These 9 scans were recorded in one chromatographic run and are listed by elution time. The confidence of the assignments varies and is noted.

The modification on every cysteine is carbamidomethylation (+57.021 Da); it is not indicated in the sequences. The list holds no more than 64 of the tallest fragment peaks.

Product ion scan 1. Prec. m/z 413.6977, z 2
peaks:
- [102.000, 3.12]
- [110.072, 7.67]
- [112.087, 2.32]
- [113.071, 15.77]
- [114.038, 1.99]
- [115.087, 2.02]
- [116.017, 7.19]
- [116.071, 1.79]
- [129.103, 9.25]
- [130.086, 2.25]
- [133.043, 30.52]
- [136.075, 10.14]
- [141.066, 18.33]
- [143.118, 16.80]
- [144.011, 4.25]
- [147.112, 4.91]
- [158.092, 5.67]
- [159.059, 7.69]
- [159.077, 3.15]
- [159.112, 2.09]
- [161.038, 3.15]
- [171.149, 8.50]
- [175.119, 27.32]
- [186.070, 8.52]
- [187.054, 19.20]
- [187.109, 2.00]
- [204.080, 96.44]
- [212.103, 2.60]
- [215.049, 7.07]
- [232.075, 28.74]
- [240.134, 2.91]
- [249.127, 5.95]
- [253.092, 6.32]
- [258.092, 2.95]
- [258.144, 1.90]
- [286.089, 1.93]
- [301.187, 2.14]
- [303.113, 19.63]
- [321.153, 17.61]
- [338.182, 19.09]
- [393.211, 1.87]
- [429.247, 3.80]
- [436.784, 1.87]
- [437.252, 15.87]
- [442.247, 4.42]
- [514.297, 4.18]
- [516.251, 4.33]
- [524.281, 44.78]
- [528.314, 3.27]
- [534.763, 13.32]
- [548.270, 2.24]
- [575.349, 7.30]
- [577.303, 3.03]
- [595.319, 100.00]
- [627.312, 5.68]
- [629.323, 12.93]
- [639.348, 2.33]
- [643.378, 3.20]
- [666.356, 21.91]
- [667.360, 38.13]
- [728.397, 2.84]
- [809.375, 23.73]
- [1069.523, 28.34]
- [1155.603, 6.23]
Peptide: CAASVYR
Probability correct: 99%
Fragment annotation: R-17 immonium = 112.087, a1 = 133.043, Y immonium = 136.075, int AS-18 = 141.066, y1-17 = 158.092, int AS = 159.077, int SV-28 = 159.112, y1 = 175.119, int SV = 187.109, a2 = 204.080, b2 = 232.075, int ASV-18 = 240.134, int ASV = 258.144, b3 = 303.113, y2-17 = 321.153, y2 = 338.182, y3 = 437.252, y4 = 524.281, y5 = 595.319, y6 = 666.356

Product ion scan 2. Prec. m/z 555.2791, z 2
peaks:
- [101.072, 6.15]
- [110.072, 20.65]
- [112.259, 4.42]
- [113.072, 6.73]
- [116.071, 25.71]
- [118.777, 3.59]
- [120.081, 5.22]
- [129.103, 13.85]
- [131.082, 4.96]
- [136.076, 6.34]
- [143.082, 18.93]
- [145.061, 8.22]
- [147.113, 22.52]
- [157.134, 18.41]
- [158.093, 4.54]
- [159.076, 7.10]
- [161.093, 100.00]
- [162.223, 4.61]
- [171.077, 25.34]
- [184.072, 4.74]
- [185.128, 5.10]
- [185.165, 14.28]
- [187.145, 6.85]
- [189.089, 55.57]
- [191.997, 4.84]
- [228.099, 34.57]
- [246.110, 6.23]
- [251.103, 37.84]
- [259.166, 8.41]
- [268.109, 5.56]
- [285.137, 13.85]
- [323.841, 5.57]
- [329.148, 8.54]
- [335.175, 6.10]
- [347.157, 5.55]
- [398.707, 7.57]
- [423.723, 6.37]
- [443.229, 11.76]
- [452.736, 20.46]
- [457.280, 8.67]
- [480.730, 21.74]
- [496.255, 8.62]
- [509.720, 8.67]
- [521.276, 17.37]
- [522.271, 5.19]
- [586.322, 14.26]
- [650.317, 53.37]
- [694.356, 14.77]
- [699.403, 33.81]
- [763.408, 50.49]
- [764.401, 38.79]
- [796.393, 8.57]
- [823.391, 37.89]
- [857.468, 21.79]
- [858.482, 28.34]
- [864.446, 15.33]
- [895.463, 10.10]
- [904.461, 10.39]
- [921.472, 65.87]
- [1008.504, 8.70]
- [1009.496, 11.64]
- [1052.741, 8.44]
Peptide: TSGTLKCTGGK
Probability correct: 90%
Fragment annotation: y1-18 = 129.103, int GT-28 = 131.082, int SG = 145.061, y1 = 147.113, int GT = 159.076, a2 = 161.093, b2-18 = 171.077, b2 = 189.089, b3-18 = 228.099, b3 = 246.110, b4-18 = 329.148, b4 = 347.157, y8-18^2 = 423.723, y9-17^2 = 452.736, y10-17^2 = 496.255, y6 = 650.317, y7 = 763.408, y8 = 864.446, y9-17 = 904.461, y9 = 921.472, y10 = 1008.504

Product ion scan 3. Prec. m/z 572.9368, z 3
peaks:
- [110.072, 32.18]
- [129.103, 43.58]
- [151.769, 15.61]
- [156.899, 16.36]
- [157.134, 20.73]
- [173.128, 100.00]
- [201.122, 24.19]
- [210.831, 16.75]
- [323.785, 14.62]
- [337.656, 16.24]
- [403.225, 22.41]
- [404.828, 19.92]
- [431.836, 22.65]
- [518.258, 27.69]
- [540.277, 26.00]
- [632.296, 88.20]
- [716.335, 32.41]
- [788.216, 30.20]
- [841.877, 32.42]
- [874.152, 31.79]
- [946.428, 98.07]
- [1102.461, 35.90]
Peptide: IQHEFESNVNDANAK at M+1
Probability correct: 55%
Fragment annotation: H immonium = 110.072, y1-18 = 129.103, y2-17 = 201.122, y4 = 403.225, y5 = 518.258, y6 = 632.296

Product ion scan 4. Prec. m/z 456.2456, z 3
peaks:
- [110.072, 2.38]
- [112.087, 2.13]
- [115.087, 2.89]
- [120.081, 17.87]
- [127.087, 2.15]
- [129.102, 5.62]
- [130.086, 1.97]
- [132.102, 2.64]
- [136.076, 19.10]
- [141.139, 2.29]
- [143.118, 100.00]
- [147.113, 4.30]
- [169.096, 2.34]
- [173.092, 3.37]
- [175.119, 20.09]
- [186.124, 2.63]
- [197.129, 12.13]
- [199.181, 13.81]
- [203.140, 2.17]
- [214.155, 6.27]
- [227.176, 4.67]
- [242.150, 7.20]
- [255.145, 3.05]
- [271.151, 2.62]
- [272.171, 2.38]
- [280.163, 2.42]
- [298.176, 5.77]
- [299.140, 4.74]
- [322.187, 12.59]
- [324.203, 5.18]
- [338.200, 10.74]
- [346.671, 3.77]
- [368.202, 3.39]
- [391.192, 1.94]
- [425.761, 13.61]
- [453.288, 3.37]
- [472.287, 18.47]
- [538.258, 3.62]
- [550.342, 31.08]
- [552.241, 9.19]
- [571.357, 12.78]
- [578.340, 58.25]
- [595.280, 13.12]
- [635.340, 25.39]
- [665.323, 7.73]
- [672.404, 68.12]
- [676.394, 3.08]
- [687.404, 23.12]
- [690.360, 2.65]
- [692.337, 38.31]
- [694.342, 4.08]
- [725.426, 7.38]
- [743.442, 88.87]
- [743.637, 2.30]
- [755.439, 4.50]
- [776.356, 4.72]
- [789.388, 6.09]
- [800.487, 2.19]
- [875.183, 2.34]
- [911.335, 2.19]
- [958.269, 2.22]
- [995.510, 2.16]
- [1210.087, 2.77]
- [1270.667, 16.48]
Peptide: PGGRPLPPGFTDR
Probability correct: 99%
Fragment annotation: R-17 immonium = 112.087, F immonium = 120.081, a2 = 127.087, y1 = 175.119, int GGR = 271.151, b7^2 = 338.200, y6^2 = 346.671, b4 = 368.202, y3 = 391.192, y4 = 538.258, a6 = 550.342, b6 = 578.340, y5 = 595.280, y12^2 = 635.340, y6 = 692.337, y7 = 789.388

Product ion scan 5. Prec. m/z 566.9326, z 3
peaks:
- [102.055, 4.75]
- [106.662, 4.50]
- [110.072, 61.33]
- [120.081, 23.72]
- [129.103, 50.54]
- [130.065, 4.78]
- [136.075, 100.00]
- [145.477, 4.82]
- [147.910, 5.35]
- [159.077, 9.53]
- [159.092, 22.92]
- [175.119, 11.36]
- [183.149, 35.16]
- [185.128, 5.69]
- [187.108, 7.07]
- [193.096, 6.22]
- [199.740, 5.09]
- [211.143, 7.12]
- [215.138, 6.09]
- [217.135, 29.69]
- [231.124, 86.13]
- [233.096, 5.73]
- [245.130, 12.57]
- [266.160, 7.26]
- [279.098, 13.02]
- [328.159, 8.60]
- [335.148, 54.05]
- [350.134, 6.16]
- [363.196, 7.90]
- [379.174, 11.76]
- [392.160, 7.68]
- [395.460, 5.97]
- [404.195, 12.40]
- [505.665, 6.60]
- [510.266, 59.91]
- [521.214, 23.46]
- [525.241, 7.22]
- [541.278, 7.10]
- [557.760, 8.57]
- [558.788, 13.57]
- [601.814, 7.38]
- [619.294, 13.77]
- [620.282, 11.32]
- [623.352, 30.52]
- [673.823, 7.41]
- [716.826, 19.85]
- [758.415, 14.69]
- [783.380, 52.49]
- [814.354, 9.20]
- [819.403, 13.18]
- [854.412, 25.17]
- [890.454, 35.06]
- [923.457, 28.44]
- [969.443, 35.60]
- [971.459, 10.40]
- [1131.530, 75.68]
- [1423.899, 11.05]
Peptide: KHPFM[Oxidation]IN[Deamidated]GHVADCR
Probability correct: 60%
Other possibilities: KHPFM[Oxidation]INGHVADCR at M+1 - 30%
The extra dalton could be deamidation or an isotope peak.
Fragment annotation (best match): H immonium = 110.072, F immonium = 120.081, y1 = 175.119, b2 = 266.160, y2 = 335.148, y6^2 = 379.174, y4 = 521.214, y5 = 620.282, b12-18^2 = 673.823, y7 = 814.354

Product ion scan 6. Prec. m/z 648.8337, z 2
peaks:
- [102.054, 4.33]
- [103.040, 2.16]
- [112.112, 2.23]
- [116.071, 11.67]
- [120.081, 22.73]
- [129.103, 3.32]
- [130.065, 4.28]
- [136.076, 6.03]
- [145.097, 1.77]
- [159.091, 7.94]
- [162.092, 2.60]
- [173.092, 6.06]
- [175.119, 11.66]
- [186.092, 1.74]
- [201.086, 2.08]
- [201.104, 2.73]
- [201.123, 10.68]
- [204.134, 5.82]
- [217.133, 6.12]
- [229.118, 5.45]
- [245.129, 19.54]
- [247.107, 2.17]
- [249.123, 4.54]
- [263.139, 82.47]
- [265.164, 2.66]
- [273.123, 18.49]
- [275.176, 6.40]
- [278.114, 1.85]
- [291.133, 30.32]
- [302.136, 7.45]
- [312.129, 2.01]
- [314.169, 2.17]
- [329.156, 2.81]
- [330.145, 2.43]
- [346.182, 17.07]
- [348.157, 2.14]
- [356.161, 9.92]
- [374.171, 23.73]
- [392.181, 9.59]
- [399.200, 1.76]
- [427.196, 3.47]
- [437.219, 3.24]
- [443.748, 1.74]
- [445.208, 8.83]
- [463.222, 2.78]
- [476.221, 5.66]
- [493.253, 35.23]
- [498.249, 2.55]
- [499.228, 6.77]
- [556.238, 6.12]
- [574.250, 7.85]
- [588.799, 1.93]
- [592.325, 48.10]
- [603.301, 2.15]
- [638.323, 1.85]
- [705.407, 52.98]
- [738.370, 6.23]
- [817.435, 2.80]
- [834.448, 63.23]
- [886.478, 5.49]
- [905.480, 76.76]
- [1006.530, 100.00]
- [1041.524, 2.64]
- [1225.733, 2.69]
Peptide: [Acetyl]-TFTAEIVFGNR
Probability correct: 85%
Fragment annotation: E immonium = 102.054, a1 = 116.071, F immonium = 120.081, int TA-28 = 145.097, int TA = 173.092, y1 = 175.119, int AE = 201.086, int FT = 249.123, a2 = 263.139, b2-18 = 273.123, b2 = 291.133, int TAE = 302.136, int AEI = 314.169, y3-17 = 329.156, y3 = 346.182, b3-18 = 374.171, b3 = 392.181, b4-18 = 445.208, b4 = 463.222, y4-17 = 476.221, y4 = 493.253, b5-18 = 574.250, y5 = 592.325, y6 = 705.407, y7 = 834.448, y8 = 905.480, y9 = 1006.530

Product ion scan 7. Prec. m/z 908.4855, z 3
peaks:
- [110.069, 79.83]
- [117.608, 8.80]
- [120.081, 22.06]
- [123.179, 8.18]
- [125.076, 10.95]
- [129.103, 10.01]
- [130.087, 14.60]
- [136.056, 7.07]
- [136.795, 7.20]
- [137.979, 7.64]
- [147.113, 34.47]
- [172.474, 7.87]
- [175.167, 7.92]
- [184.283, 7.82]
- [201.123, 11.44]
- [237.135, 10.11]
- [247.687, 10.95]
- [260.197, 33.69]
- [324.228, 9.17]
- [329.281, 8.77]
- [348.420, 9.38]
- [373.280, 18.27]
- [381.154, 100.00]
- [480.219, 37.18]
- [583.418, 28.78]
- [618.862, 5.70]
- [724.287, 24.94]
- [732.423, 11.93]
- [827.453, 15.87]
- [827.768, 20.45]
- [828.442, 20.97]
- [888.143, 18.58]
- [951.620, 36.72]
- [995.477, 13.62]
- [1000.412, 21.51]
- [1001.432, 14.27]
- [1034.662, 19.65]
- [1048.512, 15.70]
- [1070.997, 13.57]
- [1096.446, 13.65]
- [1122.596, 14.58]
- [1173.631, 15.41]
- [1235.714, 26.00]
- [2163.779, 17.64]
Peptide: DQHVEDYLFIDLHM[Oxidation]GPTLPILLK
Probability correct: 90%
Fragment annotation: H immonium = 110.069, F immonium = 120.081, y1-18 = 129.103, y1-17 = 130.087, y1 = 147.113, int HV = 237.135, y2 = 260.197, int LPI = 324.228, y3 = 373.280, b3 = 381.154, b4 = 480.219, y5 = 583.418, b6 = 724.287, y13^2 = 732.423, y9 = 951.620, y10-64 = 1034.662, b18^2 = 1070.997, y19^2 = 1122.596, y11 = 1235.714

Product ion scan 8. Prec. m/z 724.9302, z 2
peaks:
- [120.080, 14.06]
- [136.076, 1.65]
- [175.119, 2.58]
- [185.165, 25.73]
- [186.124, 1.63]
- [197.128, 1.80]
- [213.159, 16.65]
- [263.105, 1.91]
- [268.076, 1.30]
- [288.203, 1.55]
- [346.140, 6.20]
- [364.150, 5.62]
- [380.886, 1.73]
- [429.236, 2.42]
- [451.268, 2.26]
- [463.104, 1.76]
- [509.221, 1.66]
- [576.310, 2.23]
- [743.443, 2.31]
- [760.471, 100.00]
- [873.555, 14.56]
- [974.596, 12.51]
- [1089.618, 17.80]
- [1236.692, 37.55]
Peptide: VLFDTLPVIYLR
Probability correct: 99%
Fragment annotation: F immonium = 120.080, Y immonium = 136.076, y1 = 175.119, a2 = 185.165, int PV = 197.128, b2 = 213.159, y2 = 288.203, int FDT-18 = 346.140, int FDT = 364.150, y3 = 451.268, b5 = 576.310, y6-17 = 743.443, y6 = 760.471, y7 = 873.555, y8 = 974.596, y9 = 1089.618, y10 = 1236.692

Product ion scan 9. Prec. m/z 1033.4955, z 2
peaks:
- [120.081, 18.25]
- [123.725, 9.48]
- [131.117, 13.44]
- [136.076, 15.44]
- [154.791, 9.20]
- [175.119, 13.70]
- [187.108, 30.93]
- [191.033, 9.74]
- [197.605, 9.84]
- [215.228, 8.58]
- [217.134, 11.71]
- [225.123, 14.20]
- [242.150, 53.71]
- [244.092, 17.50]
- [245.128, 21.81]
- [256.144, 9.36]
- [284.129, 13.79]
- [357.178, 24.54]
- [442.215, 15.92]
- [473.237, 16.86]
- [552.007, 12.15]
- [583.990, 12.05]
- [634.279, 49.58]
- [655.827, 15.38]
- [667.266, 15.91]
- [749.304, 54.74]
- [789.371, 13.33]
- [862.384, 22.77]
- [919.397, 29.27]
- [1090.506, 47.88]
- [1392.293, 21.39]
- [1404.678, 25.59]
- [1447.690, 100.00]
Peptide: LQDFDPFIDLIN[Deamidated]GSDAER
Probability correct: 90%
Fragment annotation: F immonium = 120.081, y1 = 175.119, int PF-28 = 217.134, b2-17 = 225.123, b2 = 242.150, int QD = 244.092, int PF = 245.128, b3 = 357.178, int DPFI = 473.237, y6 = 634.279, y7 = 749.304, y8 = 862.384, y10 = 1090.506, y13 = 1447.690

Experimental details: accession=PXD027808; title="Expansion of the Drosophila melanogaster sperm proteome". Species of origin: Drosophila melanogaster. Conditions of this sample: strain: w1118; material: sperm from seminal vesicles; time: 7 days old; medium: cornmeal medium. The proteins underwent trypsin digestion. The instrument in this experiment was Q Exactive.